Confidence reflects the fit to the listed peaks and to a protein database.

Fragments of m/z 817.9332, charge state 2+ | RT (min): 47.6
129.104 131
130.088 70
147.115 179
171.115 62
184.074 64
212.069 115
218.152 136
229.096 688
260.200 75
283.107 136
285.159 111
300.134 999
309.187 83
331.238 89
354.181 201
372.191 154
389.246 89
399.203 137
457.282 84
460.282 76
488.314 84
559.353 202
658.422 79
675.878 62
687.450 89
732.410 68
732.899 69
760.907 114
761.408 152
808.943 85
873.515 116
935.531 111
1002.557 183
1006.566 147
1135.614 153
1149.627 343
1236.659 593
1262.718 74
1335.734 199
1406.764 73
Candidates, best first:
1. NNAVTEANYVAVEIK, 99%
Molecular formula: C71H115N19O25 | Calculated monoisotopic mass: 1633.8312 Da | Precursor mass error: +12.7 ppm | Matched intensity: 68% | Backbone bonds with an ion: 13 of 14 | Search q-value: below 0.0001 | Protein: ATP-binding cassette domain-containing protein (KII88_01770, A0AB35FXN7) | Protein positions: 473-487 | Measured neutral mass: 1633.852 Da | Residues whose order the peaks leave open: N8-Y9
Fragment annotation: y1-H2O 129.104, y1-NH3 130.088, y1 147.115, b2-NH3 212.069, b2 229.096, y2 260.200, b3-NH3 283.107, b3 300.134, y3 389.246, b4 399.203, y4 488.314, y5 559.353, y6 658.422, y14^2+ 760.907, y14^2+ isotope 761.408, y8 935.531, y9 1006.566, y10 1135.614, y11 1236.659, y12 1335.734, y13 1406.764
Looks chimeric with: IGNSLFEADKVELAK, 2+, precursor 817.45. Ions: b2 171.115, y2 218.152, b3 285.159, y3 331.238, b4 372.191, y4 460.282, y6 687.450, y8 873.515, y9 1002.557, y10 1149.627, y11 1262.718

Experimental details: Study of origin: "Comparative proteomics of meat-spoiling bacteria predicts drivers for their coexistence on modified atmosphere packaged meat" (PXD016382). Sample details: material: bacterial cells; medium: meat simulation medium; time: exponential growth phase. The sample was digested using trypsin. Which instrument and fragmentation? Q Exactive HF-X and HCD.